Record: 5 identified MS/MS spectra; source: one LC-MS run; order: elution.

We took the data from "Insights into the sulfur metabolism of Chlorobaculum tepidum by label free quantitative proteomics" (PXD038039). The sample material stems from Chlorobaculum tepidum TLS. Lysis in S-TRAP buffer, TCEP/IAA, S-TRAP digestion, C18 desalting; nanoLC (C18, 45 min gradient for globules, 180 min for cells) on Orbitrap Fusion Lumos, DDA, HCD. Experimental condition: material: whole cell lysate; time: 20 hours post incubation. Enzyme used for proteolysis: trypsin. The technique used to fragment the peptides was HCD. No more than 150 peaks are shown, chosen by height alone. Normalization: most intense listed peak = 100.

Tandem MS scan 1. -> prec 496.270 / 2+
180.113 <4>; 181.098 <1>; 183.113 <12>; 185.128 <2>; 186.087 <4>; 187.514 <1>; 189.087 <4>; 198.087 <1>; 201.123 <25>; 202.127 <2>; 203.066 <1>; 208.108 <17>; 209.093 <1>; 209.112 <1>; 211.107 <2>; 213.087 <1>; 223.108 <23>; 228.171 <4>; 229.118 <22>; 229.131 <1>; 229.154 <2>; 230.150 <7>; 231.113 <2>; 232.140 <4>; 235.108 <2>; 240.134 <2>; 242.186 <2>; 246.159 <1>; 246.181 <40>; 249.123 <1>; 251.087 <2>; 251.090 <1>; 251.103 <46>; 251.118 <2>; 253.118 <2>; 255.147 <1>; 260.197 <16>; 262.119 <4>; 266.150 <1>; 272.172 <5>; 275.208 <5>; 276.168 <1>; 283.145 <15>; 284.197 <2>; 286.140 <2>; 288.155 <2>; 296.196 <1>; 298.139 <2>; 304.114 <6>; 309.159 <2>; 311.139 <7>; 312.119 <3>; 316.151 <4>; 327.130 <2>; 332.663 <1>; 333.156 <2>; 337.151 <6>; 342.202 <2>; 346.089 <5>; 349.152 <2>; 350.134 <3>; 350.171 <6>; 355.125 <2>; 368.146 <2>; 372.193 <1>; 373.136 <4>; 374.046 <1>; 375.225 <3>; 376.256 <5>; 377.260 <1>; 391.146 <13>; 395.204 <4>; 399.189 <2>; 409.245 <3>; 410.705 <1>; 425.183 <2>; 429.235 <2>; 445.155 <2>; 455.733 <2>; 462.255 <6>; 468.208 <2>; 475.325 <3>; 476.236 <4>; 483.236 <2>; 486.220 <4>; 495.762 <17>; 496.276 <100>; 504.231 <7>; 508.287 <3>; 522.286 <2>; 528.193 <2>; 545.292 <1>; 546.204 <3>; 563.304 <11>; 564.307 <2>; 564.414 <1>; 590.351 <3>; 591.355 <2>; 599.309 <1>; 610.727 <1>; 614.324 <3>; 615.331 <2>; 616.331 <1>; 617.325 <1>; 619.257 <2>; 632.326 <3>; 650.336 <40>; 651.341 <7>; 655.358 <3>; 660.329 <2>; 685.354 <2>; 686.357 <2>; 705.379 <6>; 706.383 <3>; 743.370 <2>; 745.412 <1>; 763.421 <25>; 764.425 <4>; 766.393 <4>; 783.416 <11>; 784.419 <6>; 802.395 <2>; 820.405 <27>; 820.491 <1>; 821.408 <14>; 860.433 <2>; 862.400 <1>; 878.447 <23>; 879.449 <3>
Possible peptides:
1) LDISTSDIK (firm, 99%)
Peak labels: 201.12 [a(2)], 202.13 [a(2) M+1], 211.11 [b(2)-18], 229.12 [b(2)], 242.19 [y(2)-18], 260.20 [y(2)], 298.14 [DIS-18 internal], 304.11 [TSD internal], 316.15 [DIS internal], 342.20 [b(3)], 375.23 [y(3)], 391.15 [STSD internal], 429.24 [b(4)], 462.26 [y(4)], 545.29 [y(5)-18], 563.30 [y(5)], 564.31 [y(5) M+1], 599.31 [b(6)-18], 632.33 [y(6)-18], 650.34 [y(6)], 651.34 [y(6) M+1], 745.41 [y(7)-18], 763.42 [y(7)], 764.43 [y(7) M+1], 860.43 [y(8)-18], 878.45 [y(8)], 879.45 [y(8) M+1]

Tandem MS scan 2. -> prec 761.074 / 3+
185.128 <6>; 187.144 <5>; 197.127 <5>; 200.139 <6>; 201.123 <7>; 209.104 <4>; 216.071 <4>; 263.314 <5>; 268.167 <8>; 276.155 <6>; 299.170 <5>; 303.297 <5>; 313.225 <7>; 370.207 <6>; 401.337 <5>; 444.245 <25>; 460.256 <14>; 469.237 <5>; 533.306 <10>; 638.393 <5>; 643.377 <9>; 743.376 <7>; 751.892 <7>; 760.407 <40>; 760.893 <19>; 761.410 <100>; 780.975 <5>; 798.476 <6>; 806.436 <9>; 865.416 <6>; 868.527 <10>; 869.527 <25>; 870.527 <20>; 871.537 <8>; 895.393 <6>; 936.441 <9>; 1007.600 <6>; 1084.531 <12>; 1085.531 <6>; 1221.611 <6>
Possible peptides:
1) KAIVTLGDGQTIDYYAKPAEK (good, 90%)
Peak labels: 200.14 [b(2)], 276.16 [y(2)], 313.23 [b(3)], 444.25 [y(4)], 460.26 [YAKP internal], 643.38 [y(6)], 798.48 [b(8)], 806.44 [y(7)], 1084.53 [y(9)], 1085.53 [y(9) M+1]

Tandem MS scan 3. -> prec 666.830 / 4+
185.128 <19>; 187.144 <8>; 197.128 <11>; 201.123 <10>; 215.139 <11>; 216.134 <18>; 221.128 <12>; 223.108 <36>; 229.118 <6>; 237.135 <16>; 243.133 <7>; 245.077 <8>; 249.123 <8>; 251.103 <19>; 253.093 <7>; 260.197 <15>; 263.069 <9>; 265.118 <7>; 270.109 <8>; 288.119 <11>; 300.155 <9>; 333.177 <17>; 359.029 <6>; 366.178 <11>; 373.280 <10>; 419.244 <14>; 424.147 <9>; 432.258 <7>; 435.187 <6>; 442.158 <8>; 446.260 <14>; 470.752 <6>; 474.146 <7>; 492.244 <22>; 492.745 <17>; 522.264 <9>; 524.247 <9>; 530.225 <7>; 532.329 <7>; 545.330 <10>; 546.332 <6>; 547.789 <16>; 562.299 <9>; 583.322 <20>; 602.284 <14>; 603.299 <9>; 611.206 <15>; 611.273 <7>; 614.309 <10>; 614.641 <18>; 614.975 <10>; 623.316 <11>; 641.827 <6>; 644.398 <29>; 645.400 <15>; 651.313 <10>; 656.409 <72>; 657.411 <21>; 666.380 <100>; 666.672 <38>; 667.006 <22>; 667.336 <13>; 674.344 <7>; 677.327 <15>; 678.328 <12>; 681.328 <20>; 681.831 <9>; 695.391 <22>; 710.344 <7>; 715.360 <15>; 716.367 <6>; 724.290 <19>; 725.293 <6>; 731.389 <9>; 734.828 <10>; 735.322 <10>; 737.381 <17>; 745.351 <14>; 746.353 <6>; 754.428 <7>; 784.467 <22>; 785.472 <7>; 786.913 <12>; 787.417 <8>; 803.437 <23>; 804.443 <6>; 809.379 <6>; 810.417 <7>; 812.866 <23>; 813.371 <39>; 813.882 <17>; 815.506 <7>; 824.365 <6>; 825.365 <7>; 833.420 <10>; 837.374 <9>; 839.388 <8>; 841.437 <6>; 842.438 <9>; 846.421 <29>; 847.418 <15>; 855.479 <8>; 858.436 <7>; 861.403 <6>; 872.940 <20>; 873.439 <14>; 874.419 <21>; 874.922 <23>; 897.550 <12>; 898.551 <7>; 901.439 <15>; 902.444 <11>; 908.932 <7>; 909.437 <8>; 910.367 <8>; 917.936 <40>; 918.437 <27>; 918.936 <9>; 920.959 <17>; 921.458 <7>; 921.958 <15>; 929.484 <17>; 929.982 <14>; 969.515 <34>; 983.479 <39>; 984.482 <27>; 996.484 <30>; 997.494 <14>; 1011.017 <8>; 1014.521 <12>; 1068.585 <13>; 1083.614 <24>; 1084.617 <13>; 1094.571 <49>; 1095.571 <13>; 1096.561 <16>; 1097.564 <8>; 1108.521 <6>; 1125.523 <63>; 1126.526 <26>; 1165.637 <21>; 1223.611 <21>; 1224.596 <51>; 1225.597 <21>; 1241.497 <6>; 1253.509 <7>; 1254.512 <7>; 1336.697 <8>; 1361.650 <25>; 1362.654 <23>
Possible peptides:
1) ALEGGTDYLGDVHIEPGHGTNVVGTR (good, 90%)
Peak labels: 185.13 [b(2)], 333.18 [y(10)^3+], 432.26 [y(4)], 470.75 [y(9)^2+], 547.79 [y(11)^2+], 603.30 [y(12)-18^2+], 674.34 [y(19)^3+], 737.38 [y(14)^2+], 786.91 [y(15)^2+], 787.42 [y(15)^2+ M+1], 803.44 [y(8)], 804.44 [y(8) M+1], 872.94 [y(17)^2+], 873.44 [y(17)^2+ M+1], 929.48 [y(18)^2+], 929.98 [y(18)^2+ M+1], 1011.02 [y(19)^2+], 1094.57 [y(11)], 1095.57 [y(11) M+1], 1108.52 [b(22)-17^2+], 1223.61 [y(12)], 1336.70 [y(13)]
Likely co-fragmented peptide: YSGTEVHVEGEDYLIMR/3 at m/z 666.65, with 251.10 [b(2)], 419.24 [y(3)], 532.33 [y(4)], 695.39 [y(5)], 810.42 [y(6)], 996.48 [y(8)], 1125.52 [y(9)], 1224.60 [y(10)], 1361.65 [y(11)]

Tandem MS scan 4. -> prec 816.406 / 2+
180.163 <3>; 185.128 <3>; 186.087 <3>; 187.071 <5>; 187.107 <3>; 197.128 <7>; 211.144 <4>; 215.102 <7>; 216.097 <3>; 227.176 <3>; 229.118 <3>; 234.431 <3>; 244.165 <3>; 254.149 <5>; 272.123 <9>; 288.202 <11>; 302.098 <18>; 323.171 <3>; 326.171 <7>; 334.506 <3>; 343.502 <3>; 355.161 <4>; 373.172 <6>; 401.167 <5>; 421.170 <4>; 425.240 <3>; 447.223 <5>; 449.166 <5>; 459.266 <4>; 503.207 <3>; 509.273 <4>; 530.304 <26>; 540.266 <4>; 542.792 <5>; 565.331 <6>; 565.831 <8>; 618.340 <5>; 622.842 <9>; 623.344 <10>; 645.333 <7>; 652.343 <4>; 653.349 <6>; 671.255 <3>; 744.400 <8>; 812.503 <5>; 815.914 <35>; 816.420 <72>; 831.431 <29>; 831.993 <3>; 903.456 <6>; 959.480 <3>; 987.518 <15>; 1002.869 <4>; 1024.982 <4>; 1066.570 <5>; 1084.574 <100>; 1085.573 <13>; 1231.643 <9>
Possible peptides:
1) VDGEFPGVSVDAGGGLR (firm, 99%)
Peak labels: 186.09 [AGG internal], 187.07 [GE internal], 187.11 [a(2)], 215.10 [b(2)], 254.15 [PGV internal], 272.12 [b(3)], 288.20 [y(2)], 302.10 [DGE internal], 373.17 [a(4)], 401.17 [b(4)], 449.17 [DGEF internal], 459.27 [y(5)], 530.30 [y(6)], 542.79 [y(12)^2+], 645.33 [y(7)], 744.40 [y(8)], 831.43 [y(9)], 987.52 [y(11)], 1066.57 [y(12)-18], 1084.57 [y(12)], 1085.57 [y(12) M+1], 1231.64 [y(13)]

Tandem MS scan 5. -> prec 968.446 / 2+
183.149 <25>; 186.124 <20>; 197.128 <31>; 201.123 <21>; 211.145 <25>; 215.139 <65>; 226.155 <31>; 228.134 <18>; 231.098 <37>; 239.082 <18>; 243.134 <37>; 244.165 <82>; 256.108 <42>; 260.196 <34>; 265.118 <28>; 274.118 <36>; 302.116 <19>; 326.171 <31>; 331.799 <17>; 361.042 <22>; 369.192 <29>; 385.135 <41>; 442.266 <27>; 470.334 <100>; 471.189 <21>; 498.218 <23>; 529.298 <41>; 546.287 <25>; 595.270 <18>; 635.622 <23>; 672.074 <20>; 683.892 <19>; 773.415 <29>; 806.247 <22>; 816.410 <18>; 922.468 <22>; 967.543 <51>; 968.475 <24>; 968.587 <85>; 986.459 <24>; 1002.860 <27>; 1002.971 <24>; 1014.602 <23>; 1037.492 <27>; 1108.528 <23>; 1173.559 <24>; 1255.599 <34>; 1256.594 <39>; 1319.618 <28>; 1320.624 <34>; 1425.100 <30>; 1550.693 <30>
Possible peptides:
1) WSLTEFADYM[Oxidation]FSPTPK (good, 90%)
Peak labels: 226.16 [y(2)-18], 244.17 [y(2)], 256.11 [b(2)-18], 274.12 [b(2)], 369.19 [b(3)-18], 442.27 [y(4)], 529.30 [y(5)], 922.47 [y(8)-64], 986.46 [y(8)], 1037.49 [y(9)-64], 1108.53 [y(10)-64], 1255.60 [y(11)-64], 1256.59 [y(11)-64 M+1]